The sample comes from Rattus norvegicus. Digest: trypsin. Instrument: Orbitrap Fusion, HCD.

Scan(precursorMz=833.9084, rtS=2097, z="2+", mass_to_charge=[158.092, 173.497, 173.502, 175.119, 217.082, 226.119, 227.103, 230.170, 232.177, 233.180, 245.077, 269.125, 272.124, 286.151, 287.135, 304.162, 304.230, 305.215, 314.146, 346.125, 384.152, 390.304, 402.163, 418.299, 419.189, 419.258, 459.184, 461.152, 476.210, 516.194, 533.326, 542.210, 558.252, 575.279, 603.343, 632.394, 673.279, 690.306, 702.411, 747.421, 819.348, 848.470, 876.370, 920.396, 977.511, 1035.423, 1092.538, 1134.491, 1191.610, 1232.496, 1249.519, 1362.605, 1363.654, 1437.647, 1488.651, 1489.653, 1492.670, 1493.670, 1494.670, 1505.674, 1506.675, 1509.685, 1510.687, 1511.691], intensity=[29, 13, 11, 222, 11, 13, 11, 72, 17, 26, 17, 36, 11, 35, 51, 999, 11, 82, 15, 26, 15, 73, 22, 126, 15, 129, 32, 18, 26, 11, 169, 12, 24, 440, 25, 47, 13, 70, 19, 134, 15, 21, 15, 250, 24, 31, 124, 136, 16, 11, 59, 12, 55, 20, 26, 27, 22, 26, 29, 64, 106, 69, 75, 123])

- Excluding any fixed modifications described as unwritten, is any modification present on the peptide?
  Yes, modified as follows: a TMTpro tag on the N-terminus.

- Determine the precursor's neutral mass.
  M = (m/z − 1.00728) × 2 = 1665.802 Da.

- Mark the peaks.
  {"y1": 175.119, "y2": 304.162, "y3": 419.189, "y4": 476.210, "y5": 575.279, "y6": 690.306, "y7": 819.348, "y8": 920.396, "y9": 1035.423, "y10": 1134.491, "y11": 1249.519, "b1": 418.299, "b2": 533.326, "b3": 632.394, "b4": 747.421, "b5": 848.470, "b6": 977.511, "b7": 1092.538, "b8": 1191.610, "b10": 1363.654, "y1-NH3": 158.092, "y2-H2O": 286.151, "y2-NH3": 287.135, "y3-NH3": 402.163, "y4-NH3": 459.184, "y5-NH3": 558.252, "y6-NH3": 673.279, "y11-NH3": 1232.496, "a1": 390.304, "int(DT)": 217.082, "int(ED)": 245.077, "int(DVG)": 272.124, "int(DTE)": 346.125, "int(DTED)": 461.152, "whole tag": 305.215}

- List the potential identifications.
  {"[+304.2071]-IDVDTEDVGDER": "99%"}

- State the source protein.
  Tudor and KH domain-containing protein (Tdrkh, A6K2Q7), residues 86 to 97 (other genes whose proteins hold it: 1).

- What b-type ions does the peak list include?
  b1, b2, b3, b4, b5, b6, b7, b8 and b10.